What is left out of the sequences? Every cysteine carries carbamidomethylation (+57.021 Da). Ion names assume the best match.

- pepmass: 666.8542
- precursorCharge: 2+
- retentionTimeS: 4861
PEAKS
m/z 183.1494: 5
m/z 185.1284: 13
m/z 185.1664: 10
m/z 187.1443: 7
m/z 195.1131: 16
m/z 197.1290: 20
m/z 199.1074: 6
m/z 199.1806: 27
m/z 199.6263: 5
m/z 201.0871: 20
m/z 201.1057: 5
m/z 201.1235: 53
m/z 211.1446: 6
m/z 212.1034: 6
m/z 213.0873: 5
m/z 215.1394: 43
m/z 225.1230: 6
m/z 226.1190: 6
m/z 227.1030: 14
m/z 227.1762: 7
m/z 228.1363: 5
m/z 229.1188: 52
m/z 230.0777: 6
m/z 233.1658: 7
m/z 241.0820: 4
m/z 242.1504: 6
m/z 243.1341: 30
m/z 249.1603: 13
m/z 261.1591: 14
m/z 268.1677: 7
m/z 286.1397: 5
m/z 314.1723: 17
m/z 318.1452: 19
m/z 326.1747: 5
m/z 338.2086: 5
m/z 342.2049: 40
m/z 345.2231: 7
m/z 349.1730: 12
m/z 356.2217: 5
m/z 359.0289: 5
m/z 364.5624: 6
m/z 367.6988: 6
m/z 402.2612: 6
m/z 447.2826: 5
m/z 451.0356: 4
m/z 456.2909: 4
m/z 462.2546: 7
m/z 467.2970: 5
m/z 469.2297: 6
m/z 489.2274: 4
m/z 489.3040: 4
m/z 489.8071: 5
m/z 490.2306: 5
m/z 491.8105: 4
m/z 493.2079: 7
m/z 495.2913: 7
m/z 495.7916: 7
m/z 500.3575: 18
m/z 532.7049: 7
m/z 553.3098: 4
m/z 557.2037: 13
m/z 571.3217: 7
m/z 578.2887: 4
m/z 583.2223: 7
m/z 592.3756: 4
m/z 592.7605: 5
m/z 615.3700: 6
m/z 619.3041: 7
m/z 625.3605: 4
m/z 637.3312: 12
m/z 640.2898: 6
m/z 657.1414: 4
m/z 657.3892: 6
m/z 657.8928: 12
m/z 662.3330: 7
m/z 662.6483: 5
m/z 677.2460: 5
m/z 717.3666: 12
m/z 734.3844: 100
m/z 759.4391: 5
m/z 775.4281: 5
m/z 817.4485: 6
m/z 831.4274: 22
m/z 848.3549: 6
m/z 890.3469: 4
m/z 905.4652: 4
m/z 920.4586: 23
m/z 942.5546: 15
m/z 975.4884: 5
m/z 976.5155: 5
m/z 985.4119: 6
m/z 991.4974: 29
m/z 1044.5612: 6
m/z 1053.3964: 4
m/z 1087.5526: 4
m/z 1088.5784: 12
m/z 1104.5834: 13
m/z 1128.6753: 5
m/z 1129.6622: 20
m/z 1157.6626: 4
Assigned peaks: a2 (201.1235), b2 (229.1188), internal PGY (318.1452), b3 (342.2049), y6++ (367.6988), y5 (637.3312), y6-NH3 (717.3666), y6 (734.3844), y7 (920.4586), y8 (991.4974), y9-NH3 (1087.5526), y9 (1104.5834)
Best hit: DIIAWPGYIER
Probability: 0.99
PTMs: none
Formula: C63H93N15O17
Precursor error: +4.8 ppm
Intensity explained: 33%
Observed mass: 1331.694 Da
Termini: one end was not made by the enzyme
Residues whose order the peaks leave open: D1-I2, G7-R11

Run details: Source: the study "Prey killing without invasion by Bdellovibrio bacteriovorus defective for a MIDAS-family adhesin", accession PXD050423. The sample: organism: Escherichia coli prey with Bdellovibrio bacteriovorus predator; strain: B. bacteriovorus HD100 Δbd0875 on E. coli S17-1; material: empty bdelloplasts enriched by Percoll gradient; genotype: predator deletion of bd0875 (MIDAS adhesin). Protease: trypsin. Note that the data were acquired on Q Exactive with HCD fragmentation.